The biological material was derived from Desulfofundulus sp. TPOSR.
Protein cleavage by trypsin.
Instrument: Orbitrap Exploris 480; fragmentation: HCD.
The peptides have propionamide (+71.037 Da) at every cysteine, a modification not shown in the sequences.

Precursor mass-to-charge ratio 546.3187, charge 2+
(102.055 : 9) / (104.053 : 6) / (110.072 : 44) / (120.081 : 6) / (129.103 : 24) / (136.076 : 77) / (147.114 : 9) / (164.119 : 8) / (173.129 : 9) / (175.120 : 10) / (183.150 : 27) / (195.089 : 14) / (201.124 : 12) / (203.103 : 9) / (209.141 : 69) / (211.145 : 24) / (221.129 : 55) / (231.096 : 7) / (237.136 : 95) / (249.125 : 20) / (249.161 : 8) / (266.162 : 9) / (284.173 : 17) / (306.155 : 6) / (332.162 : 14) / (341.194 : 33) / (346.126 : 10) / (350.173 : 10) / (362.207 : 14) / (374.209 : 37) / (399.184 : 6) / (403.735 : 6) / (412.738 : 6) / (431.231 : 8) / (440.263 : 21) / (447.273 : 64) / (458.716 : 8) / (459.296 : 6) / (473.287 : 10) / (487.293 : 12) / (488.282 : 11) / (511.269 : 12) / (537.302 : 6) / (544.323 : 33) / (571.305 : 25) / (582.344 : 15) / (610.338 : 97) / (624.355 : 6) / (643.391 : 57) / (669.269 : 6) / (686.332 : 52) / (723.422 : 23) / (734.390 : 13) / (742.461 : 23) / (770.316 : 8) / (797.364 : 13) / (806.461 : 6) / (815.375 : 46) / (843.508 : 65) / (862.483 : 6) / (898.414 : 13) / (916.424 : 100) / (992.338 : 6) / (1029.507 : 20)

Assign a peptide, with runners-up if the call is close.
TFTVVAQAVR (99%)

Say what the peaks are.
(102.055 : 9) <unknown> / (104.053 : 6) <unknown> / (110.072 : 44) <unknown> / (120.081 : 6) <imm F> / (129.103 : 24) <unknown> / (136.076 : 77) <unknown> / (147.114 : 9) <unknown> / (164.119 : 8) <unknown> / (173.129 : 9) <unknown> / (175.120 : 10) <y1> / (183.150 : 27) <unknown> / (195.089 : 14) <unknown> / (201.124 : 12) <unknown> / (203.103 : 9) <unknown> / (209.141 : 69) <unknown> / (211.145 : 24) <unknown> / (221.129 : 55) <a2> / (231.096 : 7) <unknown> / (237.136 : 95) <unknown> / (249.125 : 20) <b2> / (249.161 : 8) <unknown> / (266.162 : 9) <unknown> / (284.173 : 17) <unknown> / (306.155 : 6) <unknown> / (332.162 : 14) <b3-18> / (341.194 : 33) <unknown> / (346.126 : 10) <unknown> / (350.173 : 10) <b3> / (362.207 : 14) <unknown> / (374.209 : 37) <unknown> / (399.184 : 6) <unknown> / (403.735 : 6) <unknown> / (412.738 : 6) <unknown> / (431.231 : 8) <b4-18> / (440.263 : 21) <unknown> / (447.273 : 64) <unknown> / (458.716 : 8) <unknown> / (459.296 : 6) <unknown> / (473.287 : 10) <y4> / (487.293 : 12) <unknown> / (488.282 : 11) <unknown> / (511.269 : 12) <unknown> / (537.302 : 6) <unknown> / (544.323 : 33) <y5> / (571.305 : 25) <unknown> / (582.344 : 15) <unknown> / (610.338 : 97) <unknown> / (624.355 : 6) <unknown> / (643.391 : 57) <y6> / (669.269 : 6) <unknown> / (686.332 : 52) <unknown> / (723.422 : 23) <unknown> / (734.390 : 13) <unknown> / (742.461 : 23) <y7> / (770.316 : 8) <unknown> / (797.364 : 13) <unknown> / (806.461 : 6) <unknown> / (815.375 : 46) <unknown> / (843.508 : 65) <y8> / (862.483 : 6) <unknown> / (898.414 : 13) <unknown> / (916.424 : 100) <unknown> / (992.338 : 6) <unknown> / (1029.507 : 20) <unknown>
Looks chimeric with: HVPIYITEDMVGHK (3+, m/z 546.95): y1 147.114, b2 237.136, y2 284.173, y3 341.194, y4 440.263, b4 447.273, y5 571.305, b5 610.338, y6 686.332, b6 723.422, y7 815.375, y8 916.424, y9 1029.507